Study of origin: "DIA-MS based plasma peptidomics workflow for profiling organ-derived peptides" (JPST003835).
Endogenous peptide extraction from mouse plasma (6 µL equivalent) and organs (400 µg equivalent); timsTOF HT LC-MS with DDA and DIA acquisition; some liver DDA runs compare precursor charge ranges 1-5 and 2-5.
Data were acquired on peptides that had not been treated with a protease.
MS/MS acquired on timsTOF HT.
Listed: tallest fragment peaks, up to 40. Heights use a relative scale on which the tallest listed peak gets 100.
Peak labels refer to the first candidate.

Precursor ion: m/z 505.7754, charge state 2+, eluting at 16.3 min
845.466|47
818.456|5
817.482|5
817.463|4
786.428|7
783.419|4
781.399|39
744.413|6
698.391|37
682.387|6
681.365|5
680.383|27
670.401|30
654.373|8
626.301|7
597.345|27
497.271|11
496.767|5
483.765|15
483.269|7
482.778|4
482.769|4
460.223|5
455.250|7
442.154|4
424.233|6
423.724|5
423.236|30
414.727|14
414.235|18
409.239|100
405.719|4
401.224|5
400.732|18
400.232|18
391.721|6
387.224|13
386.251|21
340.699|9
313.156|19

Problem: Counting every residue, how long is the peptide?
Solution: 8 residues in total.

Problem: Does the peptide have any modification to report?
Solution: No, there is none to report.

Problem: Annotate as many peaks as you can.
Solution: y2 (313.156); b6-H2O^2+ (340.699); b3 (386.251); b7-H2O^2+ (414.235); b7-NH3^2+ (414.727); b7^2+ (423.236); y7^2+ (455.250); parent-H2O^2+ (496.767); b5 (597.345); a6 (670.401); b6-H2O (680.383); b6-NH3 (681.365); b6 (698.391); y6 (781.399); a7 (817.463); b7 (845.466)

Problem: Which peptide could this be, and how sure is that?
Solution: TKRPNTFF (confidence 0.99)

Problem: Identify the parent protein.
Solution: Large ribosomal subunit protein eL20 (Rpl18a, P62717), residues 169 to 176.

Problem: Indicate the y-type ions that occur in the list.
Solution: y2, y6 and y7.

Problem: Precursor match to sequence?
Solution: The calculated m/z equals 505.7745; accordingly, the error equals +1.7 ppm.